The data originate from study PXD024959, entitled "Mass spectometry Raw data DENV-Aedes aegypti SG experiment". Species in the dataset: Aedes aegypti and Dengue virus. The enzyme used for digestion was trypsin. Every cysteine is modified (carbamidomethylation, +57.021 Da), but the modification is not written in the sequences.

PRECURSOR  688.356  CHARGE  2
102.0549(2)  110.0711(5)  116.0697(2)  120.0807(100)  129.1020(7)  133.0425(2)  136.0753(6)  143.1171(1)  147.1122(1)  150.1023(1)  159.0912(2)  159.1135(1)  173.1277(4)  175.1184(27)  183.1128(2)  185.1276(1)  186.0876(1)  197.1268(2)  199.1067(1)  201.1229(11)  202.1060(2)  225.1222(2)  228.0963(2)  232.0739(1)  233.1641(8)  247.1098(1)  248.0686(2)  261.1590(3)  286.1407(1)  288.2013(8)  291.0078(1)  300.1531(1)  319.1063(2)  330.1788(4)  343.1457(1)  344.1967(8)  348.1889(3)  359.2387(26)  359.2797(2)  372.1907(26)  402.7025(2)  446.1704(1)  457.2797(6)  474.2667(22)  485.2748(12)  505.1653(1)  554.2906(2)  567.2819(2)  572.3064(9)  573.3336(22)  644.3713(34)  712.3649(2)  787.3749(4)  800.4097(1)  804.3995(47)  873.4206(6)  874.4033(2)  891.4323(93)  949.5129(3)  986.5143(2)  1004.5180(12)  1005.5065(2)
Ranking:
1. [-17.0265]-QLFLSCAVDAIR: 99%
Modified residues: cyclisation to pyroglutamate on the N-terminus
Molecular formula: C61H98N16O18S
Monoisotopic mass: 1374.6966 Da
Matched intensity: 91%
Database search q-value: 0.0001
Fragment matches:
102.0549(2)[none]  110.0711(5)[none]  116.0697(2)[none]  120.0807(100)[immonium F]  129.1020(7)[none]  133.0425(2)[immonium C(cam)]  136.0753(6)[none]  143.1171(1)[none]  147.1122(1)[none]  150.1023(1)[none]  159.0912(2)[none]  159.1135(1)[none]  173.1277(4)[internal LS-CO]  175.1184(27)[y1]  183.1128(2)[internal LS-H2O]  185.1276(1)[internal AI]  186.0876(1)[none]  197.1268(2)[a2]  199.1067(1)[none]  201.1229(11)[internal LS]  202.1060(2)[none]  225.1222(2)[b2]  228.0963(2)[none]  232.0739(1)[internal CA]  233.1641(8)[internal LF-CO]  247.1098(1)[none]  248.0686(2)[internal SC]  261.1590(3)[internal LF]  286.1407(1)[internal AVD]  288.2013(8)[y2]  291.0078(1)[none]  300.1531(1)[internal DAI]  319.1063(2)[internal SCA]  330.1788(4)[internal FLS-H2O]  343.1457(1)[none]  344.1967(8)[a3]  348.1889(3)[internal FLS]  359.2387(26)[y3]  359.2797(2)[none]  372.1907(26)[b3]  402.7025(2)[y7²⁺]  446.1704(1)[internal CAVD]  457.2797(6)[a4]  474.2667(22)[y4]  485.2748(12)[b4]  505.1653(1)[none]  554.2906(2)[b5-H2O]  567.2819(2)[none]  572.3064(9)[b5]  573.3336(22)[y5]  644.3713(34)[y6]  712.3649(2)[none]  787.3749(4)[y7-NH3]  800.4097(1)[none]  804.3995(47)[y7]  873.4206(6)[y8-H2O]  874.4033(2)[y8-NH3]  891.4323(93)[y8]  949.5129(3)[none]  986.5143(2)[y9-H2O]  1004.5180(12)[y9]  1005.5065(2)[none]